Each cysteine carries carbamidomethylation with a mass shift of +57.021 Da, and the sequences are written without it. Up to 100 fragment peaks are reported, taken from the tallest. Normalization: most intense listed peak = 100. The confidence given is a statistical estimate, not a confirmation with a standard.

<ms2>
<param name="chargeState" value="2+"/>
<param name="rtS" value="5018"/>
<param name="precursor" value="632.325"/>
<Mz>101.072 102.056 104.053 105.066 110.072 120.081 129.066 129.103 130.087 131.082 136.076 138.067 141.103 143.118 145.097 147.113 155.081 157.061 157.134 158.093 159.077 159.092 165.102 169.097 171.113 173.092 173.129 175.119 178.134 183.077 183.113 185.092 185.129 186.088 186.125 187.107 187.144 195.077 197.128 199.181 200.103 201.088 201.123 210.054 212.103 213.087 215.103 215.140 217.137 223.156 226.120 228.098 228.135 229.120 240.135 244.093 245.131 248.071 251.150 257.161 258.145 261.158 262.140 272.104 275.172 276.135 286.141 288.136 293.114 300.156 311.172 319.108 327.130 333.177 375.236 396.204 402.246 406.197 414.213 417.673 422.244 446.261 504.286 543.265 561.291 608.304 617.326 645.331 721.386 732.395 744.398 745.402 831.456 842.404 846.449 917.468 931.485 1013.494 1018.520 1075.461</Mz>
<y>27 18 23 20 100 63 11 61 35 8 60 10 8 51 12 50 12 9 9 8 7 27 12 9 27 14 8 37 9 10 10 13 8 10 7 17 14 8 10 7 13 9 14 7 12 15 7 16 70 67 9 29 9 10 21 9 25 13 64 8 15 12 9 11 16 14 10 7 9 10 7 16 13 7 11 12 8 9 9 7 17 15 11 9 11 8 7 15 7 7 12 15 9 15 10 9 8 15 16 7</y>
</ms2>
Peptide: HLYELADFQK
Match confidence: 0.99
Alternatives: n/a
Formula: C59H86N14O17 | Explained intensity: 40% | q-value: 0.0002 | From protein: Lipid scramblase CLPTM1L (CELE_T13H5.8, Q95QB1) | Protein's organism: Caenorhabditis elegans | Observed mass: 1262.635 Da
Peaks accounted for:
imm. Q: 101.072
imm. E: 102.056
imm. H: 110.072
imm. F: 120.081
y1-18: 129.103
y1-17: 130.087
imm. Y: 136.076
y1: 147.113
a2: 223.156
b2: 251.150
y2-18: 257.161
y2-17: 258.145
y2: 275.172
internal LAD: 300.156
b3-18: 396.204
internal LYE: 406.197
b3: 414.213
y3: 422.244
y5: 608.304
y6: 721.386
b7: 842.404
y8: 1013.494

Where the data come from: Species listed for the study: Caenorhabditis elegans and Homo sapiens. Digested with trypsin. Instrument and fragmentation method: Q Exactive HF, HCD.